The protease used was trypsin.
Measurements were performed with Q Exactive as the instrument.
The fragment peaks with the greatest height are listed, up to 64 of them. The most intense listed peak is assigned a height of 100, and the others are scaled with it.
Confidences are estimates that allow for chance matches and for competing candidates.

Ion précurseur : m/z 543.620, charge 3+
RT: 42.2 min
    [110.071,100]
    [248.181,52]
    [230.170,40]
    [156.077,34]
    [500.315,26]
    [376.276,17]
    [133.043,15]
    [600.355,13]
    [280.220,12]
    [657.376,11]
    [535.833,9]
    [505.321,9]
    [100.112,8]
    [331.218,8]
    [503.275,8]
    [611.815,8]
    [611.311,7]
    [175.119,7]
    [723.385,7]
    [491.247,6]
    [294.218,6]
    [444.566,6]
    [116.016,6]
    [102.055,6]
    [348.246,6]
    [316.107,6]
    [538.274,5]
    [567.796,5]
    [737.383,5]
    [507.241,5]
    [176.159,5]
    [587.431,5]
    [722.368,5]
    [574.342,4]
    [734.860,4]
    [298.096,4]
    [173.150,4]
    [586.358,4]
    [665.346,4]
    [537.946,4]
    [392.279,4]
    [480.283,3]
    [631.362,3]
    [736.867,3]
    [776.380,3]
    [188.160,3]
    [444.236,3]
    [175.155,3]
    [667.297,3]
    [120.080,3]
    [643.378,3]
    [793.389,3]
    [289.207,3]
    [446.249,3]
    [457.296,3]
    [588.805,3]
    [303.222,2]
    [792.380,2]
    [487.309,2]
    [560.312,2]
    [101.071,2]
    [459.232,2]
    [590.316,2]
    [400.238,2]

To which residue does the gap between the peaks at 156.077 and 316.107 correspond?
The gap is 160.030, which matches cysteine (C) with carbamidomethylation, residue mass 160.031.

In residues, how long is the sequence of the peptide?
10 residues.

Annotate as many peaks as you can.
[(156.077, "y1"), (316.107, "y2"), (587.431, "b1"), (294.218, "b1 2+"), (392.279, "b3 2+"), (500.315, "b5 2+"), (535.833, "b6 2+"), (600.355, "b7 2+"), (657.376, "b8 2+"), (298.096, "y2-H2O"), (537.946, "parent-NH3 3+"), (102.055, "immonium E"), (110.071, "immonium H"), (133.043, "immonium C(cam)"), (230.170, "intact tag")]

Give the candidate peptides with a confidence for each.
1) (tmt)-K(tmt)PVTDAENC(cam)H: 99%

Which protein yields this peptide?
Serotransferrin (TF, Q29443), residues 595 to 604.

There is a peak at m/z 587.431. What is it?
m/z 587.431 is labelled b1, which refers to the first residue (K), charge 1+.

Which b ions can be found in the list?
b1, b3, b5, b6, b7 and b8.